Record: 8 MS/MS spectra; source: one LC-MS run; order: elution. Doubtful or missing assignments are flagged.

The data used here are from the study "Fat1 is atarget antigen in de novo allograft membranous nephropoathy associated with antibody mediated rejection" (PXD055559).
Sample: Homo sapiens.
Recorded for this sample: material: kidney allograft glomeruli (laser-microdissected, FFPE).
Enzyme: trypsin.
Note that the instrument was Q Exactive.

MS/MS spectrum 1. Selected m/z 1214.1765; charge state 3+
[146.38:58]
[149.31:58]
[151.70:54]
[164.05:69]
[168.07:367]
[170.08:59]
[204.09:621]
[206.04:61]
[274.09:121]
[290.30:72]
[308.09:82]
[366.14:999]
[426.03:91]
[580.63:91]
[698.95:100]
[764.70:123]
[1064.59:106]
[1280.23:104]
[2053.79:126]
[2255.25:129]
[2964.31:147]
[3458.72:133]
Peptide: no confident match

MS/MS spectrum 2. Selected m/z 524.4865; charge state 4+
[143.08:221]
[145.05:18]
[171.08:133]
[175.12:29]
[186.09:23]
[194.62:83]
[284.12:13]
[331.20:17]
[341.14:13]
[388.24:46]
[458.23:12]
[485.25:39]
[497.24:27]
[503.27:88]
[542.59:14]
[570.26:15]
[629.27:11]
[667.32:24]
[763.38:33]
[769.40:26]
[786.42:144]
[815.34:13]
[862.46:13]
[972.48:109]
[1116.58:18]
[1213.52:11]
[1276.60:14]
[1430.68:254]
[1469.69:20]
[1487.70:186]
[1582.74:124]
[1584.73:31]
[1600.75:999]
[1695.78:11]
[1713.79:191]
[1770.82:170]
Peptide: no peptide assigned

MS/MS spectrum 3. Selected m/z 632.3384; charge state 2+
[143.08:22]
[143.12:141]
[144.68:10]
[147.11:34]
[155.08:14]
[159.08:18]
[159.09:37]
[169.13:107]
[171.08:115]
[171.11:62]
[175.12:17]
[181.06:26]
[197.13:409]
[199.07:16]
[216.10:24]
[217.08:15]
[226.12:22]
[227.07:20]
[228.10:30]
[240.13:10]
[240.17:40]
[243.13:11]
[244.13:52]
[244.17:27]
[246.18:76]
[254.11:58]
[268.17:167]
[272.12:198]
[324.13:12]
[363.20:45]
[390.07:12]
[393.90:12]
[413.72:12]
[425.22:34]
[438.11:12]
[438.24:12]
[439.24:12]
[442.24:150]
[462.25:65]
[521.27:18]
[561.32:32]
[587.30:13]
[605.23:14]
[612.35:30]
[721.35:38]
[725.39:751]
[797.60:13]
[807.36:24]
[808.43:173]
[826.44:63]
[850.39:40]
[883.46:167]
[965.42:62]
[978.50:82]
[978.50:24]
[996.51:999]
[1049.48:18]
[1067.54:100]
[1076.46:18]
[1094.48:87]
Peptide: no peptide assigned

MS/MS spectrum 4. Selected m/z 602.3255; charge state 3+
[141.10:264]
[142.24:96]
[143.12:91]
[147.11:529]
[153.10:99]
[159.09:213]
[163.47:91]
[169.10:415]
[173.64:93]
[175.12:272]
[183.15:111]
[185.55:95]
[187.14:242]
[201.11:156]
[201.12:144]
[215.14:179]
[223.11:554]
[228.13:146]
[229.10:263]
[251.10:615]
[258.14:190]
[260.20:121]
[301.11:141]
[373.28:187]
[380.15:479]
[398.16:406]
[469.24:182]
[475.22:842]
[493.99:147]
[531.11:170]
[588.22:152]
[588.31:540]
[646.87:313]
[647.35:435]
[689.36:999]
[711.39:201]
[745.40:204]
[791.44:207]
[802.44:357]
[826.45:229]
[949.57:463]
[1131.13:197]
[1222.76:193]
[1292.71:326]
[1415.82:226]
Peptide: APMVNPTLGVHEADLLK (0.60); or none of these (0.40)
Peak labels:
141.10  a2
147.11  y1
169.10  b2
187.14  y3++
260.20  y2
373.28  y3
646.87  y12++
1292.71  y12

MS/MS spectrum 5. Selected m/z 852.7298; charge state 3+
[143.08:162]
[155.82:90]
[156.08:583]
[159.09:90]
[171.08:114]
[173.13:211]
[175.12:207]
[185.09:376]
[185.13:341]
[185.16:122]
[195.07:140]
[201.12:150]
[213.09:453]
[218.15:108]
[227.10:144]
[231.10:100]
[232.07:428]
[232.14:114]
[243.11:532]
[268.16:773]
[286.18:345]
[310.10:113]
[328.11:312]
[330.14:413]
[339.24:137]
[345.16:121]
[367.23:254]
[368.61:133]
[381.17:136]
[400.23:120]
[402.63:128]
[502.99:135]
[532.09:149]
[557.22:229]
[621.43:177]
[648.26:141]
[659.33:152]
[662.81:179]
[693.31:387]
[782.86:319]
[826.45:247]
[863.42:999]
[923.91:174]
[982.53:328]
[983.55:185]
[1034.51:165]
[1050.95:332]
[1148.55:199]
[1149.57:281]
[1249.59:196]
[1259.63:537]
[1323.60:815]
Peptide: none found

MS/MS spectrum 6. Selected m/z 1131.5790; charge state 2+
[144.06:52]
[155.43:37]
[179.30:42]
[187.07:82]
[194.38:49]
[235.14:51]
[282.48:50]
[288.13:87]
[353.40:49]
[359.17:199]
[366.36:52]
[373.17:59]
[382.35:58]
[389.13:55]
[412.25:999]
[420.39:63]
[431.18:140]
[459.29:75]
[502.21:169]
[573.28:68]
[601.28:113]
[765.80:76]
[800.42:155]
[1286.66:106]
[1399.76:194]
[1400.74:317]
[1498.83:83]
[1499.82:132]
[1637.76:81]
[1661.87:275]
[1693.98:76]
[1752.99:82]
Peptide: SDIDAVYVTTNGIIATSEPPAK (0.90)
Monoisotopic mass: 2261.1427 Da
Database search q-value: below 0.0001
Peak labels:
187.07  DA internal
412.25  y4
431.18  b4
502.21  b5
601.28  b6
800.42  y8
1399.76  y14
1661.87  y16

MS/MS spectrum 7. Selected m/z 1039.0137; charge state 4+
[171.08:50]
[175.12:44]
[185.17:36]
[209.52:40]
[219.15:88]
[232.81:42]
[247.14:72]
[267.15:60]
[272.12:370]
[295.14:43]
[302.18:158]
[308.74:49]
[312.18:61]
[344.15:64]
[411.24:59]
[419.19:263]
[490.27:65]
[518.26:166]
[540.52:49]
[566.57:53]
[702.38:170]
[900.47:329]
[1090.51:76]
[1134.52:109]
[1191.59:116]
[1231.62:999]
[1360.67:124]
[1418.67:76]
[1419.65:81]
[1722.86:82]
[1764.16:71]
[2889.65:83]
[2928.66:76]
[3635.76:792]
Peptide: GDVFVPM(ox)ESRPDVVLQGNQM(ox)SITFLEPAYPTPGHVHR (0.90)
Monoisotopic mass: 4152.0197 Da
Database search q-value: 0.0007
Peak labels:
175.12  y1
219.15  VF-CO internal
247.14  VF internal
272.12  b3
312.18  y2
411.24  y3
419.19  b4
490.27  a5
518.26  b5
702.38  y6
900.47  y8
1134.52  b10
1231.62  y11
1360.67  y12
3635.76  y32

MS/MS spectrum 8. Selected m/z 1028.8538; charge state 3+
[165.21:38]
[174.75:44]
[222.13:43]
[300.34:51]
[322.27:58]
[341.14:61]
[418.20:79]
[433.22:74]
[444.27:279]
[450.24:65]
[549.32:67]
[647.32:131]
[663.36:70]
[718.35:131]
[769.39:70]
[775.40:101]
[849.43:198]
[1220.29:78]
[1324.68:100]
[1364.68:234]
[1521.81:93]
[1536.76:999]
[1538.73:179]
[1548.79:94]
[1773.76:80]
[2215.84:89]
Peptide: none found